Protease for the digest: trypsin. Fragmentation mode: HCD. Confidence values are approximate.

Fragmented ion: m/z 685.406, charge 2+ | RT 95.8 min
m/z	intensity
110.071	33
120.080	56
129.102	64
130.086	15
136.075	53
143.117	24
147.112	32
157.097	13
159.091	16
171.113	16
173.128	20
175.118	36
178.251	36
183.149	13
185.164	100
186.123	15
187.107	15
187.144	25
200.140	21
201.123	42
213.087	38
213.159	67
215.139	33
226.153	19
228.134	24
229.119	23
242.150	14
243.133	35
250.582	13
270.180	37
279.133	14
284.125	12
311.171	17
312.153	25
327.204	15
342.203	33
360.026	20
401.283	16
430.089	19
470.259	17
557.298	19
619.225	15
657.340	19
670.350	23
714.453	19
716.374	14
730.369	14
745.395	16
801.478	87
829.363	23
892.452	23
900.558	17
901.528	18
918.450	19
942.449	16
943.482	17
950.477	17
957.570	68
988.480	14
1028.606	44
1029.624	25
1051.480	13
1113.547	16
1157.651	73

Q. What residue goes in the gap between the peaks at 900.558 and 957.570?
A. The match is glycine (G): gap 57.012, residue mass 57.021.

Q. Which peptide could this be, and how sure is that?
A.
1) LVEAGVSAELLLR [0.99]

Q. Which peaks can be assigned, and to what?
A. 175.118 is y1, 185.164 is a2, 213.159 is b2, 228.134 is internal AGV, 342.203 is b3, 401.283 is y3, 470.259 is b5, 714.453 is y6, 801.478 is y7, 900.558 is y8, 957.570 is y9, 1028.606 is y10, 1157.651 is y11

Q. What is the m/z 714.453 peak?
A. What appears at m/z 714.453 is y6, namely the last 6 residues (AELLLR), charge 1+.

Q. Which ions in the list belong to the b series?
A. b2, b3 and b5.

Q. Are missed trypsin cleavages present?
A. None present.

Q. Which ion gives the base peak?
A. The ion a2 gives the peak at m/z 185.164; it corresponds to the first 2 residues (LV), charge 1+, minus CO.